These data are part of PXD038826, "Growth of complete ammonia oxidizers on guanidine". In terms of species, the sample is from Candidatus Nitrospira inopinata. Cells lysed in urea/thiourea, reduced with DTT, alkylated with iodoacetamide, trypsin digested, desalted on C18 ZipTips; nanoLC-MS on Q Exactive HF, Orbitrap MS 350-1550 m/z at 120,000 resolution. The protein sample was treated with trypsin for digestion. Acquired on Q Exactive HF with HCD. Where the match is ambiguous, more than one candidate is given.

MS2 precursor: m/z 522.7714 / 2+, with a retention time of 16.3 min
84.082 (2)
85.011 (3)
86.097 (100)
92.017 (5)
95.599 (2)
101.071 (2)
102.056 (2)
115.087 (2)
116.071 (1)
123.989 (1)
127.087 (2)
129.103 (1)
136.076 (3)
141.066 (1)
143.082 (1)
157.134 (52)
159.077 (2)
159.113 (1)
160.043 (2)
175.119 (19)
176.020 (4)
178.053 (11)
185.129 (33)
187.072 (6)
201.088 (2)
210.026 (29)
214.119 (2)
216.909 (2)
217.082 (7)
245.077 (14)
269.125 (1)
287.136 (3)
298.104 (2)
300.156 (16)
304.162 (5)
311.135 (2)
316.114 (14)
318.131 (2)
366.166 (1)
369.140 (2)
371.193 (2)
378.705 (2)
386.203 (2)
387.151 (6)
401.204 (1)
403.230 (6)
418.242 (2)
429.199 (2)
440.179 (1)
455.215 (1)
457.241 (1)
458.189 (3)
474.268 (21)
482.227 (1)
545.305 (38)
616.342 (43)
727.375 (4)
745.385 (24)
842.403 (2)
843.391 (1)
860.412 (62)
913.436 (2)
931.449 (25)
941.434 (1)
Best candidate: LADEAAAVER
P(correct): 99%
Not ruled out: nothing close
Chemical formula: C43H73N13O17 | Calculated mass: 1043.5247 Da | Error: +3.4 ppm | Cleavages seen: 9 of 9 | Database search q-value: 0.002 | Protein: Ribulose-phosphate 3-epimerase (rpe, A0A0S4KSD2) | Organism: Candidatus Nitrospira | Observed mass: 1043.528 Da | Residues the ladder does not order: none
What each peak is: [(86.097, "immonium L/I"), (102.056, "immonium E"), (115.087, "internal AA-CO"), (143.082, "internal AA"), (157.134, "a(2)"), (159.077, "internal AD-CO"), (175.119, "y(1)"), (185.129, "b(2)"), (187.072, "internal AD"), (201.088, "internal EA"), (214.119, "internal AAA"), (217.082, "internal DE-CO"), (245.077, "internal DE"), (287.136, "y(2)-NH3"), (298.104, "internal ADE-H2O"), (300.156, "b(3)"), (304.162, "y(2)"), (316.114, "internal ADE"), (371.193, "internal AAVE"), (386.203, "y(3)-NH3"), (387.151, "internal ADEA"), (401.204, "a(4)"), (403.230, "y(3)"), (429.199, "b(4)"), (457.241, "y(4)-NH3"), (474.268, "y(4)"), (482.227, "b(5)-H2O"), (545.305, "y(5)"), (616.342, "y(6)"), (727.375, "y(7)-H2O"), (745.385, "y(7)"), (842.403, "y(8)-H2O"), (843.391, "y(8)-NH3"), (860.412, "y(8)"), (913.436, "y(9)-H2O"), (931.449, "y(9)")]